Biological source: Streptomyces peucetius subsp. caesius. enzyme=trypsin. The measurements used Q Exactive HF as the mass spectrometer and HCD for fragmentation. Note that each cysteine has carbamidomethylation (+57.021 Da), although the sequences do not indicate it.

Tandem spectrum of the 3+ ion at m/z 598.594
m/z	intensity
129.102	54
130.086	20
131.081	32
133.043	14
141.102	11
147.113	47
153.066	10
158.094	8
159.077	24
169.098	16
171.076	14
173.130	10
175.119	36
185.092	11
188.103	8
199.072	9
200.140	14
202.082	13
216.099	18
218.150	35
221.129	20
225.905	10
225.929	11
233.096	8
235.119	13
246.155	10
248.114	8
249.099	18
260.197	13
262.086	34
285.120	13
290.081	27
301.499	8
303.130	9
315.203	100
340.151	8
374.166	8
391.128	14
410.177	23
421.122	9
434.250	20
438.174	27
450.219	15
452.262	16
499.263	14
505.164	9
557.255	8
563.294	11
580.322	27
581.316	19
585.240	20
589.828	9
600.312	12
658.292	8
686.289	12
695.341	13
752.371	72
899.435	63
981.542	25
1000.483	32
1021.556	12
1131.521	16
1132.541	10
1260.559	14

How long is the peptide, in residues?
Number of residues: 16.

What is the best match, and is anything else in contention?
ASNTCEMTFGDQHPAK
Match probability: 99%

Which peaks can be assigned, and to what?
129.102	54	y(1)-H2O
130.086	20	y(1)-NH3
131.081	32	a(2)
133.043	14	imm C(cam)
141.102	11	int(PA-CO)
147.113	47	y(1)
153.066	10	?
158.094	8	?
159.077	24	b(2)
169.098	16	int(PA)
171.076	14	?
173.130	10	?
175.119	36	?
185.092	11	?
188.103	8	int(NT-CO)
199.072	9	?
200.140	14	y(2)-H2O
202.082	13	int(SN)
216.099	18	int(NT)
218.150	35	y(2)
221.129	20	?
225.905	10	?
225.929	11	?
233.096	8	int(MT)
235.119	13	int(HP)
246.155	10	?
248.114	8	?
249.099	18	?
260.197	13	?
262.086	34	int(TC)
285.120	13	int(SNT-H2O)
290.081	27	int(CE)
301.499	8	?
303.130	9	int(SNT)
315.203	100	y(3)
340.151	8	?
374.166	8	b(4)
391.128	14	int(TCE)
410.177	23	?
421.122	9	int(CEM)
434.250	20	y(4)-H2O
438.174	27	int(GDQH)
450.219	15	y(8)++
452.262	16	y(4)
499.263	14	?
505.164	9	?
557.255	8	y(10)-H2O++
563.294	11	y(5)-NH3
580.322	27	y(5)
581.316	19	?
585.240	20	?
589.828	9	?
600.312	12	?
658.292	8	?
686.289	12	?
695.341	13	y(6)
752.371	72	y(7)
899.435	63	y(8)
981.542	25	?
1000.483	32	y(9)
1021.556	12	?
1131.521	16	y(10)
1132.541	10	?
1260.559	14	y(11)

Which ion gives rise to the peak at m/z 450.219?
At m/z 450.219: y(8)++, corresponding to the last 8 residues (FGDQHPAK), charge 2+.